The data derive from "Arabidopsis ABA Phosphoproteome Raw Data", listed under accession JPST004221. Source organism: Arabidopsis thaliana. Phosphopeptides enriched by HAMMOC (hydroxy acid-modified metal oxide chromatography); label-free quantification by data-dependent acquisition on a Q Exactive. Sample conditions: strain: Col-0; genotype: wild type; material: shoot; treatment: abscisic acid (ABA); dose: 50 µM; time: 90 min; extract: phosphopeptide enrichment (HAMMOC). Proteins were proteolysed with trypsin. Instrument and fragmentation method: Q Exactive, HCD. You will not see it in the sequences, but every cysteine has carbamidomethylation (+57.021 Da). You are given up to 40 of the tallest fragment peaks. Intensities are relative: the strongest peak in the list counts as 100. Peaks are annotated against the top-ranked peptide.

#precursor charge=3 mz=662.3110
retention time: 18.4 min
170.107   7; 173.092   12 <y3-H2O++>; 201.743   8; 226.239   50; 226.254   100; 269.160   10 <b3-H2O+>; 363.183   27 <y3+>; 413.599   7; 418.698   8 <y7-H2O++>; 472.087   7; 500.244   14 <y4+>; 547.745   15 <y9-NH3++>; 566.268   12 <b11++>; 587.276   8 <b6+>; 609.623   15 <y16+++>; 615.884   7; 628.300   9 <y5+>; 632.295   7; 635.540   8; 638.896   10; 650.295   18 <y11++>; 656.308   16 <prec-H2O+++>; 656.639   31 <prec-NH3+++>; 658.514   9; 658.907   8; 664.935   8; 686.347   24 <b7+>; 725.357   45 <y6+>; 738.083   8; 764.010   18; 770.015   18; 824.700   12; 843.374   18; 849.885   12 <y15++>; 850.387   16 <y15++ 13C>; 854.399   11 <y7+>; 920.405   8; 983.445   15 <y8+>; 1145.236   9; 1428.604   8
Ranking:
#1 GTKNDAVTSQEEPQHSEK | secure
Monoisotopic mass: 1983.9134 Da; Peptide ends: one end was not made by the enzyme; Residues whose order the peaks leave open: G1-T2, N4-A6, T8-Q10, S16-K18